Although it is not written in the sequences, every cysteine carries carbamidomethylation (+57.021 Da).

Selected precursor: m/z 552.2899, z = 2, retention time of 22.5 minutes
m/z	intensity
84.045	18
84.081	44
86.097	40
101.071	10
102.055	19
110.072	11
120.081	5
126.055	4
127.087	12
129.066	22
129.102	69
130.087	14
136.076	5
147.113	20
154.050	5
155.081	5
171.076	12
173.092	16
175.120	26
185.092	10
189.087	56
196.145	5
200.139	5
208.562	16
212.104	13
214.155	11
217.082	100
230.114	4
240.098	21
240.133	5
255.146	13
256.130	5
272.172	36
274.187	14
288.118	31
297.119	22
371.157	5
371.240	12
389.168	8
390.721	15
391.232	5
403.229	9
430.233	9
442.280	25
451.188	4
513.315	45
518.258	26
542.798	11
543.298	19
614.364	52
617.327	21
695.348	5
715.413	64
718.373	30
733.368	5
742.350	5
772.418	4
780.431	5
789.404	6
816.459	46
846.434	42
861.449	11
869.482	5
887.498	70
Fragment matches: 84.045 [E-18 immonium] | 102.055 [E immonium] | 155.081 [internal AT-18] | 173.092 [internal AT] | 175.120 [y1] | 189.087 [a2] | 217.082 [b2] | 255.146 [y2-17] | 272.172 [y2] | 288.118 [b3] | 371.157 [b4-18] | 371.240 [y3] | 389.168 [b4] | 442.280 [y4] | 513.315 [y5] | 614.364 [y6] | 715.413 [y7] | 816.459 [y8] | 869.482 [y9-18] | 887.498 [y9]
ID: SEATTTAAVPR
Assignment confidence: 0.99
Theoretical neutral mass: 1102.5619 Da
Intensity explained: 51%
Cleavages seen: 9 of 10
Measured neutral mass: 1102.565 Da

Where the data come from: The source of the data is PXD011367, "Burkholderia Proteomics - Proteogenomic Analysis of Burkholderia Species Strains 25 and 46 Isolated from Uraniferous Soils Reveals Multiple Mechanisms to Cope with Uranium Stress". Organism: Burkholderia sp. H5.7(2011). Sample conditions: strain: SRS-46; genome: SAMN08567954; material: cells; treatment: uranyl nitrate; dose: 1000 µM uranium; time: 1 day; medium: 4 M medium with 0.04% yeast extract. Proteins were digested with trypsin. Recorded on Q Exactive.